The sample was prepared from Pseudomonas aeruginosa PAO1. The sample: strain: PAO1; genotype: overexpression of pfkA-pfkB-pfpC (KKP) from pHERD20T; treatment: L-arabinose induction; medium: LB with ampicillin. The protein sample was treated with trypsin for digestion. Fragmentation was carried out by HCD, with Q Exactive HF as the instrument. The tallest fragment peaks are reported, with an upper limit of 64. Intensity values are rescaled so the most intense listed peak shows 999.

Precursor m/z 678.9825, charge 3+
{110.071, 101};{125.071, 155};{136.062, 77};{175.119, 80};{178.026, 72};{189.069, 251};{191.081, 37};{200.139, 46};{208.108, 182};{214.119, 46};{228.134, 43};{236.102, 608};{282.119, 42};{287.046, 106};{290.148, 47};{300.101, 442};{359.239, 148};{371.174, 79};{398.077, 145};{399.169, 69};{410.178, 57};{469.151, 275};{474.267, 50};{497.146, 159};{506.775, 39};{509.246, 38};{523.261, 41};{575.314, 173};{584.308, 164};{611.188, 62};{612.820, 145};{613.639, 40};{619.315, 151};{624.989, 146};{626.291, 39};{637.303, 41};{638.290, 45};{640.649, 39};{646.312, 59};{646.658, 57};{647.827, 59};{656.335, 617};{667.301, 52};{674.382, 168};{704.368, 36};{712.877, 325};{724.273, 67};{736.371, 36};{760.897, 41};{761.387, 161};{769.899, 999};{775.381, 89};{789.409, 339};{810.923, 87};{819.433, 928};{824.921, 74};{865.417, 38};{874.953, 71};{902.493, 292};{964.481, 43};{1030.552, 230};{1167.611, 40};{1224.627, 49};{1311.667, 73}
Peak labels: immonium H (110.071), y1 (175.119), b2-H2O (300.101), y3 (359.239), b3-H2O (399.169), y4 (474.267), y9-H2O 2+ (506.775), y5 (575.314), y10 2+ (584.308), y11 2+ (612.820), b5-H2O (626.291), y6 (674.382), y14-H3PO4 2+ (760.897), y7 (789.409), y8 (902.493), y9 (1030.552), y10 (1167.611), y11 (1224.627)
Peptide call: [+42.0106]-M[+15.9949]QVNIS[+79.9663]GHQLDVTDALR
Confidence in the match: 0.99
Modified residues: acetylation on the N-terminus, oxidation on M1 and phosphorylation on S6; Chemical formula: C81H136N25O32PS; Theoretical neutral mass: 2033.9242 Da; Error: +0.7 ppm; Matched intensity: 27%; Cleavages seen: 10 of 16; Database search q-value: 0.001; Protein match: Ribosome hibernation promoting factor (PA4463, Q9HVV5); Measured neutral mass: 2033.926 Da; Order not shown by the fragments: M1-S6, A15-L16